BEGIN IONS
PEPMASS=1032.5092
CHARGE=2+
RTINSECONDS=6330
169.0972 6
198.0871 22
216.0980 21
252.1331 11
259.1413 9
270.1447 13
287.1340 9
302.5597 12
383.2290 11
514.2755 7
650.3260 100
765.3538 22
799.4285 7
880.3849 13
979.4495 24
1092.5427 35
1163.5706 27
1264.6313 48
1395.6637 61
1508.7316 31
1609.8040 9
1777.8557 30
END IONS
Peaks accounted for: 650.33 [y6], 765.35 [y7 +D], 880.38 [y8 +D], 979.45 [y9 +V], 1092.54 [y10 +L], 1163.57 [y11 +A], 1264.63 [y12 +T], 1395.66 [y13 +M], 1508.73 [y14 +L], 1609.80 [y15 +T], 1777.86 [y17 +PA], 216.10 [b3 +ASG], 287.13 [b4 +A], 198.09 [b3-H2O], 259.14 [a4], 169.10 [AP internal], 252.13 [PAT-H2O internal], 270.14 [PAT internal], 383.23 [PATL internal]
Proposed sequence: ASGAPATLMTALVDDPTGYGR
Posterior probability: 0.99
Chemical formula: C88H142N24O31S
Theoretical neutral mass: 2062.9994 Da
Precursor mass error: +2.2 ppm
Share of listed intensity explained: 95%
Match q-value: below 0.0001
Order not fixed by the main ion series: A1-G3, P5-A6, P16-R21

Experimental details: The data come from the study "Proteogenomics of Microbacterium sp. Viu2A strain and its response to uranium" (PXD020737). The sample comes from Microbacterium sp. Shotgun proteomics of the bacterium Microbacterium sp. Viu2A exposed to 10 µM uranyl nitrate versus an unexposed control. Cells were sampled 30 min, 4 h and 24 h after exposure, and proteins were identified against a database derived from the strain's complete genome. Recorded for this sample: strain: Viu2A. The proteins underwent trypsin digestion. Instrument: Q Exactive HF.